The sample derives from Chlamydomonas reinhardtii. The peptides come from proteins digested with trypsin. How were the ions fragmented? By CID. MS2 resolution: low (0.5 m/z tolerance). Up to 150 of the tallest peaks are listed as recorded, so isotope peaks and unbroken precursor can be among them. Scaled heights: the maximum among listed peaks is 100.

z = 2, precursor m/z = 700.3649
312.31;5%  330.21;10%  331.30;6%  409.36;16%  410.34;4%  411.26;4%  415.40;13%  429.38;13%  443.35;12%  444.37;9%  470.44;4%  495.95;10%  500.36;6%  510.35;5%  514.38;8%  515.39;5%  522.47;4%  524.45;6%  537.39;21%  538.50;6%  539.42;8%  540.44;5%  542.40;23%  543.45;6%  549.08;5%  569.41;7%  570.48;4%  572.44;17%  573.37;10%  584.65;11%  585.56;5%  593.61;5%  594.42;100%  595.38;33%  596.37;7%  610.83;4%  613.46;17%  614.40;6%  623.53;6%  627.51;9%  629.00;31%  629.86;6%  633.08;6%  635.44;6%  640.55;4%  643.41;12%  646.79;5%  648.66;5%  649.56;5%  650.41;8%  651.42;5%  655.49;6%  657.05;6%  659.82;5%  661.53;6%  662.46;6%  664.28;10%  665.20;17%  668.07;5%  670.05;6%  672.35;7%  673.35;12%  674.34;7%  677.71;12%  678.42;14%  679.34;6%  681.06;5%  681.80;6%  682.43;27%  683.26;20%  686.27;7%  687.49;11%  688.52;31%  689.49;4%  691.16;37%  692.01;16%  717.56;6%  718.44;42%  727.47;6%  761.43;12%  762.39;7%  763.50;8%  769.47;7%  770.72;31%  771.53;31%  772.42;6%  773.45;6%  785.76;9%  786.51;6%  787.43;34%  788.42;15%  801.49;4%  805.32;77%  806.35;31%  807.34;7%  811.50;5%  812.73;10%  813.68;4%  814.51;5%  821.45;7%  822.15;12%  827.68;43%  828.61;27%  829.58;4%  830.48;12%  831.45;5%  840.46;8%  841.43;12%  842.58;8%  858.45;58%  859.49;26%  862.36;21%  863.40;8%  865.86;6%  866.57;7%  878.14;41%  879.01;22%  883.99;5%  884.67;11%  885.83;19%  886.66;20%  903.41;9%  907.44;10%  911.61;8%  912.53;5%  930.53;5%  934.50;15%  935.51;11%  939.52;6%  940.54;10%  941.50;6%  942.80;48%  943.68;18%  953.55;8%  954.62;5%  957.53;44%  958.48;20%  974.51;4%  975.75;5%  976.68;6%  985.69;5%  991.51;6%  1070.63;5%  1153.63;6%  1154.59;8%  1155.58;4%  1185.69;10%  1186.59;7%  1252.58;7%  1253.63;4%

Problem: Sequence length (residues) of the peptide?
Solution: 12 residues in total.

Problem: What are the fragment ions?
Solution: 330.21 b3, 409.36 y3, 410.34 y3 iso1, 415.40 a4, 443.35 b4, 514.38 a5, 524.45 b5-18, 542.40 b5, 543.45 b5 iso1, 572.44 y4, 613.46 b6, 614.40 b6 iso1, 673.35 y5, 674.34 y5 iso1, 691.16 precursor-18^2, 727.47 b7, 769.47 y6-18, 787.43 y6, 788.42 y6 iso1, 811.50 b8-17, 840.46 y7-18, 841.43 y7-17, 842.58 y7-17 iso1, 858.45 y7, 859.49 y7 iso1, 939.52 y8-18, 940.54 y8-17, 941.50 y8-17 iso1, 957.53 y8, 958.48 y8 iso1, 974.51 b9-17, 991.51 b9, 1070.63 y9, 1154.59 b10, 1155.58 b10 iso1, 1185.69 y10, 1186.59 y10 iso1

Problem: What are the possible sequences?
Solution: {"ITDIVANTYYAR": "99%"}